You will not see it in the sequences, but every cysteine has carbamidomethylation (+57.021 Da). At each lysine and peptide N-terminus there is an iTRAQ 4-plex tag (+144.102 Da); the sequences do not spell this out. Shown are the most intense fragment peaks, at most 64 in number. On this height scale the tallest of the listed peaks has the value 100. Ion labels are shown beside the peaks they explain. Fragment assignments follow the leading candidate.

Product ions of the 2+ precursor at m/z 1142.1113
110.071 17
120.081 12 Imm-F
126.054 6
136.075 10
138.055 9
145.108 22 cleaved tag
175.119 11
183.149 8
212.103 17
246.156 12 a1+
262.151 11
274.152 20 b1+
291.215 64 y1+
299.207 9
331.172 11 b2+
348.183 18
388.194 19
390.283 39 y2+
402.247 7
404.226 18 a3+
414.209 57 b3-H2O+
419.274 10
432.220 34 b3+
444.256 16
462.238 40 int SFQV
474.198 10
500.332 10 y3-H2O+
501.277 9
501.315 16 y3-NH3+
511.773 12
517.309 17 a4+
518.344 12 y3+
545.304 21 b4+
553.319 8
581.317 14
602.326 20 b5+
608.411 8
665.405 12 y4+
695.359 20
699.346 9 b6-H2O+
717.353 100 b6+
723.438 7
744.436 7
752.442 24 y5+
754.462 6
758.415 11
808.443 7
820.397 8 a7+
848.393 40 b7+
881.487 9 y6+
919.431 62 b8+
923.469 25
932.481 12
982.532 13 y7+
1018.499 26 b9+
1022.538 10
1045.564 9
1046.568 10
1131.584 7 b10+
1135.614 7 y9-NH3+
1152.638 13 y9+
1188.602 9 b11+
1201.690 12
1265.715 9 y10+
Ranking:
- EGTIGDMAVLGITESFQVK, very high
Chemical formula: C95[13C]6H167N23[15N]2O32S
Precursor error: +0.4 ppm
Bonds covered: 18 of 18
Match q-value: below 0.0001
From protein: T-complex protein 1 subunit beta (Cct2, P80314)
Organism: Mus musculus

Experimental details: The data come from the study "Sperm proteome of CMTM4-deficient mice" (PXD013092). Organism of origin: Mus musculus. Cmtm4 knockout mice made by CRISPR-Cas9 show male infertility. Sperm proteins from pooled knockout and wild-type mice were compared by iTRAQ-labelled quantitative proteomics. Recorded for this sample: material: sperm; itraq mix: Cmtm4 knockout and wild type. The protease used was trypsin. Mass spectrometer used: Q Exactive.